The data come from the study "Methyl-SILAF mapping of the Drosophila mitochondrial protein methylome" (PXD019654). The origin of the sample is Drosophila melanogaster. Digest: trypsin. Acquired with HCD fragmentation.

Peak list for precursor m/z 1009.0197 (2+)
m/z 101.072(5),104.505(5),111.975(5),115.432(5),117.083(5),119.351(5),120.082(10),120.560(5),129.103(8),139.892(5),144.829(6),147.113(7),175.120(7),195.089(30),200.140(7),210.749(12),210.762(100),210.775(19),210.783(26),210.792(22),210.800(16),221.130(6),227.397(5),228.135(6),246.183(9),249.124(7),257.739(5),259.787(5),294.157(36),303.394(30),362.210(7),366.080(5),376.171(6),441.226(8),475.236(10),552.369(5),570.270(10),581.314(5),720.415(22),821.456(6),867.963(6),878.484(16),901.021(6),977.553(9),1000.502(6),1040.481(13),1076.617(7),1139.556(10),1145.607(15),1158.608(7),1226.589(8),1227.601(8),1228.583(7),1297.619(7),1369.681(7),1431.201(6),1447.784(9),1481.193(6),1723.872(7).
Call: GHVFEENQVVGTPMFVVK
Confidence: 0.99
Mods: none
Theoretical neutral mass: 2016.0139 Da
Explained intensity: 37%
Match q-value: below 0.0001
From protein: Eukaryotic translation elongation factor 2 (eEF2, P13060)
Neutral mass: 2016.025 Da
Order taken from the database: G1-H2, E6-Q8, P13-V16
Explained peaks: y1 147.113, y2 246.183, y6 720.415, y7 821.456, y8 878.484, y9 977.553, y10 1076.617, y15 1723.872, b2 195.089, b3 294.157, b4 441.226, b5 570.270, b9 1040.481, b10 1139.556, b12 1297.619, y1-H2O 129.103, prec-NH3²⁺ 1000.502, internal-PMF 376.171, internal-PMFV 475.236, immonium Q 101.072, immonium F 120.082